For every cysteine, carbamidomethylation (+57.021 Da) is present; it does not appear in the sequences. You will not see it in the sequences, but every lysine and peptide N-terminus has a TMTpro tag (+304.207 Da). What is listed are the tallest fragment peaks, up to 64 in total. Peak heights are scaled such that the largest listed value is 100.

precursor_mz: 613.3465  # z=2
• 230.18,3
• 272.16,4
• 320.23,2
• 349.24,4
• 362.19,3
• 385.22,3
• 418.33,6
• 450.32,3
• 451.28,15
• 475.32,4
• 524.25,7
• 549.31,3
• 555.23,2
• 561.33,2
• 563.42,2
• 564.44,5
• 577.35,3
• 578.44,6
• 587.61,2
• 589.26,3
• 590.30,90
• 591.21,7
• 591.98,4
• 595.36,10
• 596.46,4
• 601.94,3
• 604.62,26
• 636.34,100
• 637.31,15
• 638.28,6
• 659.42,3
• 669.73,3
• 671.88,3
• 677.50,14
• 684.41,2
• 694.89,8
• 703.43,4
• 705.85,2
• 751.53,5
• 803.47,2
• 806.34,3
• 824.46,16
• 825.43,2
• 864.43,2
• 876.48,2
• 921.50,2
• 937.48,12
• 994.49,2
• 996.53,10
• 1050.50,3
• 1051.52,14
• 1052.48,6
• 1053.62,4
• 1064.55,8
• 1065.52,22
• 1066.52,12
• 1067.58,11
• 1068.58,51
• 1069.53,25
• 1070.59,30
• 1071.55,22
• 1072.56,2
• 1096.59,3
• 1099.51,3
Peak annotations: y4 at 549.31; y5 at 636.34; y7 at 864.43; b1 at 362.19; b2 at 475.32; b3 at 590.30; b4 at 677.50; b5 at 824.46; b6 at 937.48; b7 at 1051.52; y2-17 at 272.16; y3-17 at 385.22; b4-18 at 659.42; b5-18 at 806.34; prec-18^2 at 604.62; b3 iso1 at 591.21; y5 iso1 at 637.31; b5 iso1 at 825.43; b7 iso1 at 1052.48
Assignment: GLDSFLNR
Conf.: firm
Modifications: only the fixed ones; Formula: C48[13C]7H89N13[15N]2O16; Mass error: -0.2 ppm; Matched intensity: 50%; Bonds covered: 7 of 7; Protein match: Serine/threonine-protein phosphatase 1 regulatory subunit 10 (PPP1R10, Q96QC0); Order not fixed by the main ion series: none

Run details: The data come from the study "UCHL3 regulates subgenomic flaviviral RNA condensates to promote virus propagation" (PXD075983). Sample: Homo sapiens. Experimental condition: strain: HEK293; material: streptavidin pulldown of cell lysate; extract: biotinylated proteins (BASU proximity labelling, streptavidin enrichment); mixed conditions: ZIKV sfRNA-BoxB or control RNA motif, Zika virus or mock infection. enzyme=trypsin. These are CID spectra acquired on Q Exactive HF. Fragments were measured at unit resolution, so match them within 0.5 m/z.